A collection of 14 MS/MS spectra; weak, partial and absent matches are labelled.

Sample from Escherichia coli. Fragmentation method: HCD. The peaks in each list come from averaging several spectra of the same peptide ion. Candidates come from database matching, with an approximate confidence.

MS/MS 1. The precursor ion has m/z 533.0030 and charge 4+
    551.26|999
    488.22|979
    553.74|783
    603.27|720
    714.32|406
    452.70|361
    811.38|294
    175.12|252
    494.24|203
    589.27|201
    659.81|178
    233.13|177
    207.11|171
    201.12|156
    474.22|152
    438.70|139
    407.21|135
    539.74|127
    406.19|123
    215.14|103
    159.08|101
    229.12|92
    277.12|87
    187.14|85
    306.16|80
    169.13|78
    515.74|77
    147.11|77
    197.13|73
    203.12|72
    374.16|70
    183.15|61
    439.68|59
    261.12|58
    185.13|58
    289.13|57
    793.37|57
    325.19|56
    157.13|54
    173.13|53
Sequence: VEGAHSGEHAMVLPYGSTMR (prob. 99%)
Bond coverage: 12 of 19
Marked peaks:
ion	m/z
y1	175.12
a2	201.12
b2	229.12
int. PY-CO	233.13
int. PY	261.12
y2-NH3	289.13
y2	306.16
y7++	406.19
y3	407.21
b9++	452.70
b10++	488.22
b5	494.24
y5	551.26
b11++	553.74
b12++	603.27
b13++	659.81
y6	714.32
y7-H2O	793.37
y7	811.38

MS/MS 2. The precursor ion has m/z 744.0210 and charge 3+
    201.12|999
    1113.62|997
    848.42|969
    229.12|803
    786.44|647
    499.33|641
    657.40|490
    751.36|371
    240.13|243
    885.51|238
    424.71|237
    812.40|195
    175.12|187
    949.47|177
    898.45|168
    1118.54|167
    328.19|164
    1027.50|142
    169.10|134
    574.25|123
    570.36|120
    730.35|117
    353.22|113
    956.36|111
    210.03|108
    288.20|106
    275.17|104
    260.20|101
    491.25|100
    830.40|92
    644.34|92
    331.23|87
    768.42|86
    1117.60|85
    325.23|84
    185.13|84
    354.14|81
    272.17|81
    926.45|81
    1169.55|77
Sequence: VKAQGN[Deamidated]MPAYGYTPPYTDGAK (prob. 90%)
Bond coverage: 9 of 20
Marked peaks:
ion	m/z
y2-NH3	201.12
y3	275.17
y8++	424.71
y5	491.25
int. PPYTD	574.25
b7	730.35
y7	751.36
y8-H2O	830.40
y8	848.42
b9	898.45
y9	949.47
b11	1118.54
y11	1169.55

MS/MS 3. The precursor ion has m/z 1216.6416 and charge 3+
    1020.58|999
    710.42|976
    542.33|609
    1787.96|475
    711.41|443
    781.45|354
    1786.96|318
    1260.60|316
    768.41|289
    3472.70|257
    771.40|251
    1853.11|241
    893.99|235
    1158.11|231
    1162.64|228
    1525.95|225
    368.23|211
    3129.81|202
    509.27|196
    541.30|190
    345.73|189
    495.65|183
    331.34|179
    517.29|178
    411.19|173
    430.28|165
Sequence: VSTGSLIMVFEVAGEAGAAAPAAKQEAAPAAAPAPAAGVK (prob. 60%) / another sequence or form (prob. 40%)
Marked peaks:
ion	m/z
int. PAAK	368.23
y6	542.33
y8	710.42
y8 iso1	711.41
b8-H2O	771.40
y9	781.45
y20++	893.99
y12	1020.58
y14	1162.64
y20	1786.96
y20 iso1	1787.96

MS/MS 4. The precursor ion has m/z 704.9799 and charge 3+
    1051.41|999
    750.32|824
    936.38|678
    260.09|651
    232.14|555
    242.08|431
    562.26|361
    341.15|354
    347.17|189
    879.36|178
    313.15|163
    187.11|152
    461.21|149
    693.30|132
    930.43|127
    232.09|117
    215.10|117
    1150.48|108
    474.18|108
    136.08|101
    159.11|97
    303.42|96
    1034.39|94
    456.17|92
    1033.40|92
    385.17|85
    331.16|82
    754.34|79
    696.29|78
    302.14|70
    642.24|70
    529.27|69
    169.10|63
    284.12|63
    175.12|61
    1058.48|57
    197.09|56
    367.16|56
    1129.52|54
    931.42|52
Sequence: VQYQGKN[Deamidated]GSVDGEGMTNN[Deamidated]GR (prob. 98%)
Bond coverage: 11 of 19
Marked peaks:
ion	m/z
Imm-Y	136.08
int. SV-CO	159.11
int. SV-H2O	169.10
y1	175.12
int. SV	187.11
int. VD	215.10
y2	232.14
int. N[Deamidated]GS-H2O	242.08
int. N[Deamidated]GS	260.09
int. SVD-H2O	284.12
int. SVD	302.14
y3	347.17
y4	461.21
y5	562.26
y6	693.30
y7	750.32
y8	879.36
y9	936.38
y10-H2O	1033.40
y10-NH3	1034.39
y10	1051.41
y11	1150.48

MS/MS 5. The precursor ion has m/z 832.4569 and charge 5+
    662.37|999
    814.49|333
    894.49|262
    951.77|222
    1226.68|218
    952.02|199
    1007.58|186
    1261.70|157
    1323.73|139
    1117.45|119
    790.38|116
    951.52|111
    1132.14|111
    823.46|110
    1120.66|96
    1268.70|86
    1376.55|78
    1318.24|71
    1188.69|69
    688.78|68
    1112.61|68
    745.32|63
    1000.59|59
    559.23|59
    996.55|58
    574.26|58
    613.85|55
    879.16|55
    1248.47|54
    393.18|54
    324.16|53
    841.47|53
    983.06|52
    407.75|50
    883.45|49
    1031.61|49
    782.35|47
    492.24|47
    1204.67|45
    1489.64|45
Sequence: VC[Carbamidomethyl]SGGIVGLGETVKDRAGLLLQ[Deamidated]LAN[Deamidated]LPTPPESVPINMLVK (prob. 50%) / VC[Carbamidomethyl]SGGIVGLGETVKDR[Deamidated]AGLLLQLAN[Deamidated]LPTPPESVPINMLVK (prob. 5%) / another sequence or form (prob. 45%)
The doubt is over which residue is modified.
Marked peaks, taking the likeliest candidate:
ion	m/z
int. PPE	324.16
y7++	407.75
b6	574.26
y11++	613.85
y12++	662.37
y7	814.49
y9	1000.59
y10-NH3	1112.61
y11	1226.68
y12	1323.73

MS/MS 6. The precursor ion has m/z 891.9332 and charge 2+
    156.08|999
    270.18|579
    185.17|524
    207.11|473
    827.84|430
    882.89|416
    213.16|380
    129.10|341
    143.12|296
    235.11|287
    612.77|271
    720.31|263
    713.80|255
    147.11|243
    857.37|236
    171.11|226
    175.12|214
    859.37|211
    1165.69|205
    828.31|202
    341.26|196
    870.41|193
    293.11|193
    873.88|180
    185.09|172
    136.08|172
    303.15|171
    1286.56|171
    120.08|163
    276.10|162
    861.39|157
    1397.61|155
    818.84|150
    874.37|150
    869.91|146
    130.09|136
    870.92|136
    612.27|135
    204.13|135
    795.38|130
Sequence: VIGVQSENVHGMAASFH (prob. 90%)
Bond coverage: 7 of 16
Marked peaks:
ion	m/z
Imm-F	120.08
y1	156.08
a2	185.17
b2	213.16
b3	270.18
y2	303.15
y7	720.31
y8	857.37
y12	1286.56

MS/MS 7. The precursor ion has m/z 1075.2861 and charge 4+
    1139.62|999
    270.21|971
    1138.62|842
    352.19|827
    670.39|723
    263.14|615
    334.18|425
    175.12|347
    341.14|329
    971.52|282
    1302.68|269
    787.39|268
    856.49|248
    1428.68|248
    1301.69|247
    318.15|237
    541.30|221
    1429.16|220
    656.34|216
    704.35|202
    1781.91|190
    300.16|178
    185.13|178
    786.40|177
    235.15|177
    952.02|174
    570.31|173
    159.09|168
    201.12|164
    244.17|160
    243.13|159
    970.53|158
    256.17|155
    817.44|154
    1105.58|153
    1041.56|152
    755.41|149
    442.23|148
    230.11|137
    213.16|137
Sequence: VLIEATSN[Deamidated]QVNQFGGYTGMTPADFREFVFTIADKVGFAR (prob. 30%) / VLIEATSNQVN[Deamidated]QFGGYTGMTPADFREFVFTIADKVGFAR (prob. 30%) / another sequence or form (prob. 40%)
The doubt is over which residue is modified.
Marked peaks, taking the likeliest candidate:
ion	m/z
y1	175.12
b2	213.16
y16++	952.02
b36+++	1302.68
b13-NH3	1428.68

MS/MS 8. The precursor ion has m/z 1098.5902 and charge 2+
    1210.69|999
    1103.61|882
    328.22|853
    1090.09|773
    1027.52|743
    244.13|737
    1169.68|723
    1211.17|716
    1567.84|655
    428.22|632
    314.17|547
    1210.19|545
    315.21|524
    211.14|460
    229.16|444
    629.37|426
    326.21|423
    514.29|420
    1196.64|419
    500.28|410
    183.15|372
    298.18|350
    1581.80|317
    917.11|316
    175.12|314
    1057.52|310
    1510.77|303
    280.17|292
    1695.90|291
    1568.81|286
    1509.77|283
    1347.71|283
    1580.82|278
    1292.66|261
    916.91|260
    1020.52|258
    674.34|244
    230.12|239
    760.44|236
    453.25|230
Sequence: VNRDNISLDLGNNAEAVILR (prob. 60%) / another sequence or form (prob. 40%)
Marked peaks:
ion	m/z
y1	175.12
b9	1027.52
precursor-NH3++	1090.09
y11	1169.68
y15-NH3	1580.82
y15-NH3 iso1	1581.80

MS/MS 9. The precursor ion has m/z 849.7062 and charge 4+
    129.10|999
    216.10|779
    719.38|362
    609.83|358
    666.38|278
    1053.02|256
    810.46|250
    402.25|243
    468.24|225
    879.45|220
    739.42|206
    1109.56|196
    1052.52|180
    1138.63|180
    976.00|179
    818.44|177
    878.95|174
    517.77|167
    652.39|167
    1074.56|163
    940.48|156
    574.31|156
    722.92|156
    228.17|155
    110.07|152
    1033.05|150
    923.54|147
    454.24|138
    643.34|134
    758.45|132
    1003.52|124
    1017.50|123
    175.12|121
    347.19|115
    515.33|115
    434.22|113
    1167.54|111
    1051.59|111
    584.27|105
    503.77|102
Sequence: VKGN[Deamidated]GVNQHVLAILAADQQ[Deamidated]ADLSQLASHIGGLR (prob. 45%) / VKGN[Deamidated]GVNQHVLAILAADQ[Deamidated]QADLSQLASHIGGLR (prob. 35%) / VKGNGVN[Deamidated]QHVLAILAADQQ[Deamidated]ADLSQLASHIGGLR (prob. 10%) / VKGNGVN[Deamidated]QHVLAILAADQ[Deamidated]QADLSQLASHIGGLR (prob. 5%)
The doubt is over which residue is modified.
Marked peaks, taking the likeliest candidate:
ion	m/z
Imm-H	110.07
y1	175.12
int. SQ	216.10
b2	228.17
y4	402.25
b9++	468.24
y5	515.33
b10++	517.77
b11++	574.31
b12++	609.83
y6	652.39
b13++	666.38
b14++	722.92
y7	739.42
y8	810.46
y9	923.54
b10-NH3	1017.50
y20++	1033.05
b32+++	1074.56
y11	1138.63

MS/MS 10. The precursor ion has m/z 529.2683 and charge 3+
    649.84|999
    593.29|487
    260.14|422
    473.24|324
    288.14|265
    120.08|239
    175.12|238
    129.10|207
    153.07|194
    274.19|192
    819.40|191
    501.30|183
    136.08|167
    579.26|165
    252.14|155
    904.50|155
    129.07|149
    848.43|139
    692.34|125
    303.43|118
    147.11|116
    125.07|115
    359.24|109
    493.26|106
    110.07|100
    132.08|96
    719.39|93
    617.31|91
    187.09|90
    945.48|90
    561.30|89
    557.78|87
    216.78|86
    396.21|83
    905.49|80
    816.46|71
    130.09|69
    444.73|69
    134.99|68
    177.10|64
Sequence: TWLAEMSHRDLAR (prob. 99%)
Bond coverage: 6 of 12
Marked peaks:
ion	m/z
Imm-H	110.07
y1	175.12
a2	260.14
b2	288.14
y3	359.24
y8++	493.26
y9++	557.78
y10++	593.29
y11++	649.84

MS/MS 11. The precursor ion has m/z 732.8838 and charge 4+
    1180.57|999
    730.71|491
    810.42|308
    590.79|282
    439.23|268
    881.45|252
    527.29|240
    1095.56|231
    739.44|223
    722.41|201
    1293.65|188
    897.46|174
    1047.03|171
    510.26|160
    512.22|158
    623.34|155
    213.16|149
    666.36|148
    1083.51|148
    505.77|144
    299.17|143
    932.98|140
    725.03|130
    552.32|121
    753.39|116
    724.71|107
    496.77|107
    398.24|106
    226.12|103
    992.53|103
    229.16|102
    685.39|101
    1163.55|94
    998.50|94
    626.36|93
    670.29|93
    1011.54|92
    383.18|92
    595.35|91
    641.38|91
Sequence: VLENALVPPMGESAVKLPSDAGSNITYR (prob. 99%)
Bond coverage: 15 of 27
Marked peaks:
ion	m/z
b2	213.16
int. NAL	299.17
int. PPMG	383.18
int. NALV	398.24
y3	439.23
b5-NH3	510.26
int. PPMGE	512.22
b5	527.29
y4	552.32
y11++	590.79
b6-NH3	623.34
y5	666.36
b7-NH3	722.41
y21+++	730.71
b7	739.44
y6	753.39
y7	810.42
y8	881.45
y18++	932.98
y19++	998.50
y20++	1047.03
y10	1083.51
y21++	1095.56
y11-NH3	1163.55
y11	1180.57
y12	1293.65

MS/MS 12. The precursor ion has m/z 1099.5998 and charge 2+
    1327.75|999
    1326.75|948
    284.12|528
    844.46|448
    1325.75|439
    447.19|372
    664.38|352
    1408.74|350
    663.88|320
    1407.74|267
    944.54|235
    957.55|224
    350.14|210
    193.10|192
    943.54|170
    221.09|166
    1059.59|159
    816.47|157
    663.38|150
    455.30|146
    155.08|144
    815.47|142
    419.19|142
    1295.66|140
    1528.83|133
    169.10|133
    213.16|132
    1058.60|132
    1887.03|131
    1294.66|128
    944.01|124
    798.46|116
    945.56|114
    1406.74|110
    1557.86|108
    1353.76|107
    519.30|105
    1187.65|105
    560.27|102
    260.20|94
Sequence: VLVN[Deamidated]DKGGNLMVLPLDQMLK (prob. 90%)
Bond coverage: 7 of 19
Marked peaks:
ion	m/z
b2	213.16
y2	260.20
y4	519.30
y7	844.46
y8	957.55
y10	1187.65
y14	1528.83

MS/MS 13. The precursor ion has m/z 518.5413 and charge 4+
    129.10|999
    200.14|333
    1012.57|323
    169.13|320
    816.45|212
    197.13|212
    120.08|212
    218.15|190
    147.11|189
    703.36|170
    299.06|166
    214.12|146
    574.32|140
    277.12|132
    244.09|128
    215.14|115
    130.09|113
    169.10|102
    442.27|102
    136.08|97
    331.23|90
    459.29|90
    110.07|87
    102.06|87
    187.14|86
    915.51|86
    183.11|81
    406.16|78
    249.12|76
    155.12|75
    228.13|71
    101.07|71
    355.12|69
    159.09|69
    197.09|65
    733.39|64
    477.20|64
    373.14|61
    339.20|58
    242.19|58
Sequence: VNLKFEEAKPVLEDQLAK (prob. 99%)
Bond coverage: 10 of 17
Marked peaks:
ion	m/z
Imm-Q	101.07
Imm-E	102.06
Imm-F	120.08
y1-H2O	129.10
y1-NH3	130.09
y1	147.11
b2-NH3	197.09
y2-H2O	200.14
b2	214.12
y2	218.15
y3	331.23
int. EDQ-H2O	355.12
int. EDQ	373.14
int. FEE	406.16
y4-NH3	442.27
y4	459.29
int. FEEA	477.20
y5	574.32
y6	703.36
y7	816.45
y8	915.51
y9	1012.57

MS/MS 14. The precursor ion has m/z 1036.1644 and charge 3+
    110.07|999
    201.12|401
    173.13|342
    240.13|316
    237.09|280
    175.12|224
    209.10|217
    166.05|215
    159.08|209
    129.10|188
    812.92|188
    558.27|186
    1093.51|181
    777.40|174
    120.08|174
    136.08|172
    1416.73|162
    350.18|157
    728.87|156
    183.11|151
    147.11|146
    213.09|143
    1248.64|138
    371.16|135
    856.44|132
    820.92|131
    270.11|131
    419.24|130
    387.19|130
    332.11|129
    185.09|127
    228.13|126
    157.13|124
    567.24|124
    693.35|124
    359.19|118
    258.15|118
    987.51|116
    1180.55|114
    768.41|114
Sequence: VTGETNTDDLSPAPDAWSRPDIPLHALAM[Oxidation] (prob. 90%)
Bond coverage: 9 of 28
Marked peaks:
ion	m/z
Imm-H	110.07
int. TG	159.08
y1	166.05
a2	173.13
b2-H2O	183.11
int. SP	185.09
b2	201.12
int. HA	209.10
int. PD	213.09
y2	237.09
b3-H2O	240.13
b3	258.15
int. TDD	332.11
y3	350.18
a4	359.19
b4	387.19
int. PLHA	419.24
y5	558.27
y7	768.41
y18++	987.51